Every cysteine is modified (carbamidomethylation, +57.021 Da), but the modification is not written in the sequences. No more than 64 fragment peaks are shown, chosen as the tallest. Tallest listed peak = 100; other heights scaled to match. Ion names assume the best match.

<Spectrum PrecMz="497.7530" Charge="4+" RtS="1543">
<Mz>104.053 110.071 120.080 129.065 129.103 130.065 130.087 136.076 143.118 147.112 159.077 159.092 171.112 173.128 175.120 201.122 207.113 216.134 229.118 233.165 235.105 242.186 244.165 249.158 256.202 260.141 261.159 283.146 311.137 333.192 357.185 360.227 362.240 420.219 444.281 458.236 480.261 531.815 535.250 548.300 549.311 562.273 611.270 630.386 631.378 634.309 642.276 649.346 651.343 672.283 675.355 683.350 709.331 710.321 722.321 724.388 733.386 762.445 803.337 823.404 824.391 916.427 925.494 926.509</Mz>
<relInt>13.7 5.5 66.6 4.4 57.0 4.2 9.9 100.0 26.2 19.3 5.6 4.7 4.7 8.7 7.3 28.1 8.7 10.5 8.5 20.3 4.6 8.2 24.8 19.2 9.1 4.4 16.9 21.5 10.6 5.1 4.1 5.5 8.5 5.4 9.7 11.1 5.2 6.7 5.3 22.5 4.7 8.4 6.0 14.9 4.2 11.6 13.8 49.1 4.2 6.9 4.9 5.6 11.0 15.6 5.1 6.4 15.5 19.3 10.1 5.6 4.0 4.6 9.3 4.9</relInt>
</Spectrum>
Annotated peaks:
* 136.076 = imm. Y
* 120.080 = imm. F
* 129.103 = y1-H2O
* 649.346 = y6
* 548.300 = y5
* 762.445 = y7
* 147.112 = y1
* 104.053 = imm. M
* 803.337 = b7
* 130.087 = y1-NH3
* 925.494 = y8
* 362.240 = y3
* 916.427 = b8
* 260.141 = b2
Peptide matches:
* MKEGQNDIFYITGESKK	0.99
Molecular formula: C87H138N22O29S
Calculated monoisotopic mass: 1986.9721 Da
Explained intensity: 45%
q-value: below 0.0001
Stretches of unproven order: M1-K2, E3-D7, G13-E14, S15-K16

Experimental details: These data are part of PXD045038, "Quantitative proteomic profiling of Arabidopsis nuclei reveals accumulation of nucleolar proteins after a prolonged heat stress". The sample was obtained from Arabidopsis thaliana. Conditions of this sample: strain: Col-0; material: seedling nuclei; time: 15-day-old seedlings; medium: MS medium with 1% sucrose; extract: nuclear protein extract. The protease here was trypsin. MS/MS acquired on Q Exactive Plus.